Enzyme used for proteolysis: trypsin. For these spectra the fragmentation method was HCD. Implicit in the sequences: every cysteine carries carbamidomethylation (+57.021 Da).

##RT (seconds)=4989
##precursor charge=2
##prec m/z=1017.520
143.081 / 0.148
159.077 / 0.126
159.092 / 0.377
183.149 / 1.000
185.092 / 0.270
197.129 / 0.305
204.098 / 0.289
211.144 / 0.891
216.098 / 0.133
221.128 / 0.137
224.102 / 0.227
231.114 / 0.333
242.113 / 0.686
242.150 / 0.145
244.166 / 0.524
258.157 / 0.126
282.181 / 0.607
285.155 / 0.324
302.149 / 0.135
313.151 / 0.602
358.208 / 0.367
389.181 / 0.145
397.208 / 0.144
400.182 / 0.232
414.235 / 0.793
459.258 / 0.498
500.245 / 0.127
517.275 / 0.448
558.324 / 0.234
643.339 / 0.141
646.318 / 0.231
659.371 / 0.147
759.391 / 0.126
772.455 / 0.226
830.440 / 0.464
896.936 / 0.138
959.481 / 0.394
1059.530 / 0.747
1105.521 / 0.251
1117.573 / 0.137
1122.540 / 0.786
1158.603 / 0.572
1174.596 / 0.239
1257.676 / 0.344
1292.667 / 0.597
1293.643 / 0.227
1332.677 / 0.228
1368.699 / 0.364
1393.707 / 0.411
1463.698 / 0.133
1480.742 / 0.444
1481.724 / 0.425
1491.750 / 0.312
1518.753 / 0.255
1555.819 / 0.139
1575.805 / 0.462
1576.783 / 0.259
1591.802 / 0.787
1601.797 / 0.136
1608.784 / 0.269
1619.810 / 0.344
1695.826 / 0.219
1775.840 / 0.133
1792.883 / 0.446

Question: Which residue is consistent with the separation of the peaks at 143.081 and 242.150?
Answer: Subtraction gives 99.069, which matches the residue mass of valine (V) (99.068).

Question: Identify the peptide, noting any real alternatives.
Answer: AAVPSGASTGIYEALELRDN
Confidence in the match: high
Also possible: none close

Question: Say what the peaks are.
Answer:
143.081 → b2
216.098 → internal SGA
224.102 → internal PSG-H2O
242.113 → internal PSG
242.150 → b3
313.151 → internal PSGA
400.182 → internal PSGAS
500.245 → y4-NH3
517.275 → y4
646.318 → y5
759.391 → y6
830.440 → y7
896.936 → y17++
959.481 → y8
1105.521 → y9-NH3
1122.540 → y9
1292.667 → y11
1393.707 → y12
1463.698 → y13-NH3
1480.742 → y13
1608.784 → y15
1695.826 → y16
1775.840 → y17-NH3
1792.883 → y17

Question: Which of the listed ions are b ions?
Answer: b2 and b3.

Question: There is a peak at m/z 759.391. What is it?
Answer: The signal at m/z 759.391 is annotated y6: the last 6 residues (LELRDN), charge 1+.

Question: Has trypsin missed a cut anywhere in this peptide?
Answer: Cleavage was missed after R18, for a total of 1.

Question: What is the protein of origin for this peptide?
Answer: phosphopyruvate hydratase (ENO1, A0A3Q2IEM4), residues 156 to 175.